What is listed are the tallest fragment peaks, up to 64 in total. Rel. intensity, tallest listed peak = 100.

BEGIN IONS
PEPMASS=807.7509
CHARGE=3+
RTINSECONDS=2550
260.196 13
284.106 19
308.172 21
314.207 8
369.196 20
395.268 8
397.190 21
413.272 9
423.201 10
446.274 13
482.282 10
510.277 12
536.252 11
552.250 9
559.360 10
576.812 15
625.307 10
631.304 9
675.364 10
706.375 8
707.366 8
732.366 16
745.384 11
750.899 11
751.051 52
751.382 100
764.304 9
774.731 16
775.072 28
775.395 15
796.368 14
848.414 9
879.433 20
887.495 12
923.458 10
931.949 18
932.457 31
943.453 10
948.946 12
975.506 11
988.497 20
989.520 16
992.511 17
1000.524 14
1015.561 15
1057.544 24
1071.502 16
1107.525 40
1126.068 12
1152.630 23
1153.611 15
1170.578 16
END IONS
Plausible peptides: {"VAHDELMFQVVHQAQELWLK": "99%"}
Modifications: none; Formula: C111H169N29O30S; Error: -0.1 ppm; Matched intensity: 57%; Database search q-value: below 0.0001; Stretches of unproven order: L6-M7, A14-E16, L19-K20
Peak identities:
ion	m/z
y2	260.196
b3	308.172
b4	423.201
y3	446.274
b9²⁺	536.252
b5	552.250
y4	559.360
y9²⁺	576.812
y18³⁺	751.051
y18³⁺ M+1	751.382
y19³⁺	774.731
y19³⁺ M+1	775.072
b7	796.368
y7	887.495
b16²⁺	931.949
b16²⁺ M+1	932.457
b8	943.453
b17²⁺	988.497
y8	1015.561
y17²⁺	1057.544
b9	1071.502
y18²⁺	1126.068
y9	1152.630
b10	1170.578

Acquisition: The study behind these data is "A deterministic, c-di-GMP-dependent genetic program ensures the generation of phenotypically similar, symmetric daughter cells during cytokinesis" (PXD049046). The sample derives from Myxococcus xanthus. Recorded for this sample: material: cells; treatment: biotin 100 µM and cephalexin 35 µg/ml; time: 4 h; medium: 1% CTT liquid medium; extract: streptavidin enrichment of biotinylated proteins, on-bead tryptic digest. The digesting enzyme was trypsin. How were the spectra acquired? On Orbitrap Exploris 480, using HCD.